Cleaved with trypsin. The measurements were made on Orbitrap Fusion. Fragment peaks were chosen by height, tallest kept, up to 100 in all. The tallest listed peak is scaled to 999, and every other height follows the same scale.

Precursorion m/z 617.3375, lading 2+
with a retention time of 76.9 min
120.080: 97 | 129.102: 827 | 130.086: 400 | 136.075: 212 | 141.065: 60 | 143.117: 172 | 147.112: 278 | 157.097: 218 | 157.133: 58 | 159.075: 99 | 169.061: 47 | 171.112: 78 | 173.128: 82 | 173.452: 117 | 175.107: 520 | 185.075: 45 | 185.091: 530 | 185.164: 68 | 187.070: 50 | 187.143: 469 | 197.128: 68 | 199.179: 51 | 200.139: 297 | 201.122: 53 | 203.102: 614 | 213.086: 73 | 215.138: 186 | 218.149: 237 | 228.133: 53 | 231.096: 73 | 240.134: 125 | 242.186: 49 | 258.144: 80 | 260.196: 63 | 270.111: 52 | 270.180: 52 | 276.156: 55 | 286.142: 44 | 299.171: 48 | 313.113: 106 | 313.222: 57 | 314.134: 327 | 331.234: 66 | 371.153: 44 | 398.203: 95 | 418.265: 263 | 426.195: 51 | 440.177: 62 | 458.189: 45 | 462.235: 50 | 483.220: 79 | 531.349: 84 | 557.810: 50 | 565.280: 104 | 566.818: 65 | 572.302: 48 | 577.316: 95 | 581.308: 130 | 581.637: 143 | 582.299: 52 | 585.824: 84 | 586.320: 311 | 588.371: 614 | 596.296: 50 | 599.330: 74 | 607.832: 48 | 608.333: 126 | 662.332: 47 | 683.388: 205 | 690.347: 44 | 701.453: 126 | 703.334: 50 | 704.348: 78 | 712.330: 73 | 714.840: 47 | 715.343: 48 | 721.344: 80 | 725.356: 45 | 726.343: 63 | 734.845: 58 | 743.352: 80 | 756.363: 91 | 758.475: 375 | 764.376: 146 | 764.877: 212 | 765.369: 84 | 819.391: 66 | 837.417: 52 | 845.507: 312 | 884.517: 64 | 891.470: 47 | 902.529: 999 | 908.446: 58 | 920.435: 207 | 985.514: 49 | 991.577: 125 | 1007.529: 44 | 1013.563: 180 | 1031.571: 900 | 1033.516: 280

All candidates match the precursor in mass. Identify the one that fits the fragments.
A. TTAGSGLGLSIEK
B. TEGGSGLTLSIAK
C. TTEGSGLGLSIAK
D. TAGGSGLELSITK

Best fit: C
The b and y ion matches total 5 for A, 8 for B, 13 for C and 2 for D.

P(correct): 0.99
Ions assigned: 129.10 -> y(1)-H2O | 130.09 -> y(1)-NH3 | 143.12 -> int. GL-CO | 147.11 -> y(1) | 159.08 -> int. EG-CO | 169.06 -> int. EG-H2O | 171.11 -> int. GL | 175.11 -> a(2) | 185.09 -> b(2)-H2O | 187.07 -> int. EG | 200.14 -> y(2)-H2O | 201.12 -> y(2)-NH3 | 203.10 -> b(2) | 213.09 -> int. TE-H2O | 218.15 -> y(2) | 228.13 -> int. GLG | 231.10 -> int. TE | 240.13 -> int. SGL-H2O | 258.14 -> int. SGL | 313.22 -> y(3)-H2O | 314.13 -> b(3)-H2O | 331.23 -> y(3) | 371.15 -> b(4)-H2O | 418.27 -> y(4) | 458.19 -> b(5)-H2O | 531.35 -> y(5) | 557.81 -> y(12)-H2O^2 | 566.82 -> y(12)^2 | 588.37 -> y(6) | 608.33 -> prec-H2O^2 | 701.45 -> y(7) | 758.48 -> y(8) | 845.51 -> y(9) | 884.52 -> y(10)-H2O | 902.53 -> y(10) | 1013.56 -> y(11)-H2O | 1031.57 -> y(11)